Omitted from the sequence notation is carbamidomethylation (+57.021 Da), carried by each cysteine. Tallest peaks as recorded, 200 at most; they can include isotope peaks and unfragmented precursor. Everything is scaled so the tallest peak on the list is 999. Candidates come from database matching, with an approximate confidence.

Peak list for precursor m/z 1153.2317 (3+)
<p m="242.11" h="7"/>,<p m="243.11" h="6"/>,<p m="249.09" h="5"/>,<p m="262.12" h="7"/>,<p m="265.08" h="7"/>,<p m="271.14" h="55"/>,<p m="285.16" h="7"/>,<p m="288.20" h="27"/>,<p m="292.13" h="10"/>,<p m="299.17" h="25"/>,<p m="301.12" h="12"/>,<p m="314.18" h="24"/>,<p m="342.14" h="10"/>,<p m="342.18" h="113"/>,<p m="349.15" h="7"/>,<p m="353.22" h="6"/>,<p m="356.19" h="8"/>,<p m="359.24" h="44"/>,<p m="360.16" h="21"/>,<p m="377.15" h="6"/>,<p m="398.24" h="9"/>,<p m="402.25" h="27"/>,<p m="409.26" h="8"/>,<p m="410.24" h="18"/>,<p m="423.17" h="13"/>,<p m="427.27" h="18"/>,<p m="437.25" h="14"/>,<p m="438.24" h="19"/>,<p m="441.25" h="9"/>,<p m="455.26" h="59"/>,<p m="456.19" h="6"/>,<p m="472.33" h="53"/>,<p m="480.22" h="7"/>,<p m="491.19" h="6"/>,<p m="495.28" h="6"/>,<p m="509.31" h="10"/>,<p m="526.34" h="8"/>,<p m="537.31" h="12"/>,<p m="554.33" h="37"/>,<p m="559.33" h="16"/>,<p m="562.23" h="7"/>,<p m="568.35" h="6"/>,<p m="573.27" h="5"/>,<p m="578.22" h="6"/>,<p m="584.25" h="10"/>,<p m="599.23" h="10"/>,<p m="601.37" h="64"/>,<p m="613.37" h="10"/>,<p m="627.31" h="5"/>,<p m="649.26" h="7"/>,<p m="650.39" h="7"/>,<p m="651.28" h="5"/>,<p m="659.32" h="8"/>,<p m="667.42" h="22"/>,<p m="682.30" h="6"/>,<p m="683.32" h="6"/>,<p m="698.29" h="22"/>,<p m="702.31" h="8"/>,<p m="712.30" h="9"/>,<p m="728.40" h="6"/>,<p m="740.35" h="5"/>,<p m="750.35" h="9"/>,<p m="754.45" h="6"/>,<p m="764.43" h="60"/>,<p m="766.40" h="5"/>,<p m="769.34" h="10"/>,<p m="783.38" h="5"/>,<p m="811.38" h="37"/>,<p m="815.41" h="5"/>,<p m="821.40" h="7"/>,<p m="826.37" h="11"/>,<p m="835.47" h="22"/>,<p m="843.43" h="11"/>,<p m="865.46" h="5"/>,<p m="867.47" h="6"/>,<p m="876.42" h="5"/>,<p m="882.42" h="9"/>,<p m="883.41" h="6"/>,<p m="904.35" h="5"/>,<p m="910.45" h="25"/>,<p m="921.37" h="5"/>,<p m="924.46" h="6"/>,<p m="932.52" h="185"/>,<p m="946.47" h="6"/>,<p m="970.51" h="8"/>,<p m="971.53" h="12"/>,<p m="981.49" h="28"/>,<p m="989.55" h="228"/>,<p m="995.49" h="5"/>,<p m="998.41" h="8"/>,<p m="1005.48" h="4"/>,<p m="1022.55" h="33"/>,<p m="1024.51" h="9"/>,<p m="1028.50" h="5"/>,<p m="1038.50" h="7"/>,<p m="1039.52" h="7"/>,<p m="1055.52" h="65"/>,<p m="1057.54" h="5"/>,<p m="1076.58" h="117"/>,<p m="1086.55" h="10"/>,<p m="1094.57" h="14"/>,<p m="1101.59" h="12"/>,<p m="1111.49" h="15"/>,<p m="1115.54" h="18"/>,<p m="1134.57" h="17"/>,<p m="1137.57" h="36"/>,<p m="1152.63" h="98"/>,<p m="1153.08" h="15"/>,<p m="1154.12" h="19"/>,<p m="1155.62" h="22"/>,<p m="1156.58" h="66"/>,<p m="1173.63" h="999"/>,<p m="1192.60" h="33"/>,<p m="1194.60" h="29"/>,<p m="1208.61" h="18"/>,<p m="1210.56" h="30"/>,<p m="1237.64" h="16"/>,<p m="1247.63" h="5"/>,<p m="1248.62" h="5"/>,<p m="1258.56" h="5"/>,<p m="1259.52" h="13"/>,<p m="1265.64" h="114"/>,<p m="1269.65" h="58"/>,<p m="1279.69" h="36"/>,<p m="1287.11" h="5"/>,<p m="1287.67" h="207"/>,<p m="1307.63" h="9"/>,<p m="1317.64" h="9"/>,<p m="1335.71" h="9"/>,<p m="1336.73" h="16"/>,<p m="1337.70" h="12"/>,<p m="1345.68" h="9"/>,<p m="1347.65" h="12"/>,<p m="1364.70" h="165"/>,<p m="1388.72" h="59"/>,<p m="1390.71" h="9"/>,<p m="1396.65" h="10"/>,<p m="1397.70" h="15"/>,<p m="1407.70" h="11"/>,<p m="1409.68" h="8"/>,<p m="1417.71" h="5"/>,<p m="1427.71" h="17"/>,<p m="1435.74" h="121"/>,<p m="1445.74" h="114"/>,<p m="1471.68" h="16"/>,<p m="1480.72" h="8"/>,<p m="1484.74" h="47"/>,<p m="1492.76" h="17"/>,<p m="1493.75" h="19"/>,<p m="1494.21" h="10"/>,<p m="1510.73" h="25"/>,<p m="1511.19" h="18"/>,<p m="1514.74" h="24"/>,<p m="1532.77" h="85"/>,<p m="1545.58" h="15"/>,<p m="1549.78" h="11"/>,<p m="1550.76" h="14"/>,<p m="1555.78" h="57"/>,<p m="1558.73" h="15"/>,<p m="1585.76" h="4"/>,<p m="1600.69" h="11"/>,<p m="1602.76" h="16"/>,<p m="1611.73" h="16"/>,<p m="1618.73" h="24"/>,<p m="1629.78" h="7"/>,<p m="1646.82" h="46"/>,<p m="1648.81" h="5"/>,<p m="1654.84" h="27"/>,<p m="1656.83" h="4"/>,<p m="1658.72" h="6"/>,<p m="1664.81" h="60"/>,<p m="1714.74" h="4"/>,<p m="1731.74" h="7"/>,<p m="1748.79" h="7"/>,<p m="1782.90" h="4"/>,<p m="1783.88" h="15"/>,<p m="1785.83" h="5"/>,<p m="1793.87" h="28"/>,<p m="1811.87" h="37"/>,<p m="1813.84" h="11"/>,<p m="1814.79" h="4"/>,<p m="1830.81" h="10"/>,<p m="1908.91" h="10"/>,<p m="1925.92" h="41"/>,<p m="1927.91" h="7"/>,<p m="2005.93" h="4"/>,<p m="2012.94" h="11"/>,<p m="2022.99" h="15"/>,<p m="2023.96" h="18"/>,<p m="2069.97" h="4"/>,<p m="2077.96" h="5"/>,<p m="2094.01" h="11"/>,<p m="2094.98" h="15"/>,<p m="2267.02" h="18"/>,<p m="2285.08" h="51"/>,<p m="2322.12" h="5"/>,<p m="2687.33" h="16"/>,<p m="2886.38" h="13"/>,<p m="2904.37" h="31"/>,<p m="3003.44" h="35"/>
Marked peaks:
m/z 242.11: int PSG
m/z 262.12: int FN
m/z 271.14: b3
m/z 285.16: int VNA
m/z 288.20: y2
m/z 299.17: int NAI
m/z 301.12: int AGGD
m/z 314.18: a4
m/z 342.18: b4
m/z 349.15: int FNS
m/z 359.24: y3
m/z 377.15: int DFN
m/z 398.24: int VNAI
m/z 427.27: a5
m/z 437.25: b5-18
m/z 438.24: b5-17
m/z 455.26: b5
m/z 472.33: y4
m/z 495.28: y9^2+
m/z 526.34: a6
m/z 537.31: b6-17
m/z 554.33: b6
m/z 573.27: int PSGPAY
m/z 601.37: y5
m/z 650.39: b7-17
m/z 667.42: b7
m/z 754.45: b8
m/z 764.43: y6
m/z 835.47: y7
m/z 867.47: b9-18
m/z 932.52: y8
m/z 971.53: y9-18
m/z 989.55: y9
m/z 1022.55: b10
m/z 1038.50: y21-18^2+
m/z 1076.58: y10
m/z 1137.57: b11
m/z 1155.62: y11-18
m/z 1173.63: y11
m/z 1194.60: b12
m/z 1237.64: a13
m/z 1247.63: b13-18
m/z 1248.62: b13-17
m/z 1265.64: b13
m/z 1287.11: y26^2+
m/z 1287.67: y12
m/z 1364.70: b14
m/z 1388.72: y13
m/z 1435.74: b15
m/z 1445.74: y14
m/z 1492.76: b16
m/z 1532.77: y15
m/z 1549.78: b17
m/z 1585.76: b33^2+
m/z 1629.78: y16-17
m/z 1646.82: y16
m/z 1664.81: b18
m/z 1783.88: a19
m/z 1811.87: b19
m/z 1908.91: y18
m/z 1925.92: b20
m/z 2005.93: y20-17
m/z 2012.94: b21
m/z 2069.97: b22
m/z 2094.01: y21
m/z 2285.08: b24
m/z 2886.38: y29-18
m/z 2904.37: y29
m/z 3003.44: y30
Candidates:
1. GVNAIVLSMHDGAVAGGDFNSGTNPSGPAYELALR [very high]
Modifications: none
Chemical formula: C149H233N43O50S
Theoretical neutral mass: 3456.6732 Da
Error: +0.0 ppm
Cleavages seen: 31 of 34
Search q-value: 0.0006
Protein match: Endonuclease YhcR (yhcR2, A0ABY3ZAI3)
Position in protein: 254-288
Neutral mass: 3456.673 Da
Residues whose order the peaks leave open: G1-N3, L34-R35

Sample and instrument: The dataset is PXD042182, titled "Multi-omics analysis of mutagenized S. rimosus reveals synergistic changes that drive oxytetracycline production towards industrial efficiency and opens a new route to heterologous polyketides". The specimen is from Streptomyces rimosus subsp. rimosus. Recorded for this sample: material: cells. Proteolysis was carried out with trypsin. Spectra from Q Exactive HF. Processing: isotope clusters collapsed and converted to charge 1; other peaks left as measured.